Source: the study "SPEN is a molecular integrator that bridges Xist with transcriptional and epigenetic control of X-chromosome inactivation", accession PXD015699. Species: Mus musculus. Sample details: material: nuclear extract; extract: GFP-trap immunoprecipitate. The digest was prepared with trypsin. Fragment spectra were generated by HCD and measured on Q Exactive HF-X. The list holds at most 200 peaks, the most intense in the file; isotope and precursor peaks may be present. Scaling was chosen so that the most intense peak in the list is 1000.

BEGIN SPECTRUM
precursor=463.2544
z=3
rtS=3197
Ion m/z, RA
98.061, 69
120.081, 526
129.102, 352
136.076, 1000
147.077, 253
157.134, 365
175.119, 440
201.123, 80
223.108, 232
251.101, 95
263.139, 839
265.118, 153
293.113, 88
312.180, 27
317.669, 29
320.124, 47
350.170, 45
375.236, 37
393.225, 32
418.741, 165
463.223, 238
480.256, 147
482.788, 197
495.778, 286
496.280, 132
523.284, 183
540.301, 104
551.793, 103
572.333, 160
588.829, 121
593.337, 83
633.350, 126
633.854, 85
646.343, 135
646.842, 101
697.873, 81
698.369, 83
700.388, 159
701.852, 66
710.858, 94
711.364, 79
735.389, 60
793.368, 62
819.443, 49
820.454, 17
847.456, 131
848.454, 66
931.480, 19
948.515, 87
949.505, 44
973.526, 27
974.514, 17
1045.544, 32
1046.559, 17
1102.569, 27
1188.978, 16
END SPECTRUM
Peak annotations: 120.081 -> F immonium, 157.134 -> a2, 175.119 -> y1, 523.284 -> y8(2+), 551.793 -> y9(2+), 572.333 -> y4, 700.388 -> y5, 847.456 -> y6, 848.454 -> y6 M+1, 931.480 -> y7-17, 948.515 -> y7, 1045.544 -> y8, 1102.569 -> y9
Proposed peptide: LATGPTFQHFLR
Confidence: 0.99
PTMs: none | Calculated monoisotopic mass: 1386.7408 Da | Precursor error: +0.4 ppm | Bonds covered: 7 of 11 | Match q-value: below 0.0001 | Protein match: Mitochondrial tRNA methylthiotransferase CDK5RAP1 (Cdk5rap1, Q8BTW8) | Organism: Mus musculus | Neutral mass: 1386.741 Da | Residues whose order the peaks leave open: L1-T3, H9-L11
Likely co-fragmented peptide: TQREFMLSFAR (3+, m/z 462.57): 393.225 -> y3, 480.256 -> y4, 593.337 -> y5, 793.368 -> b6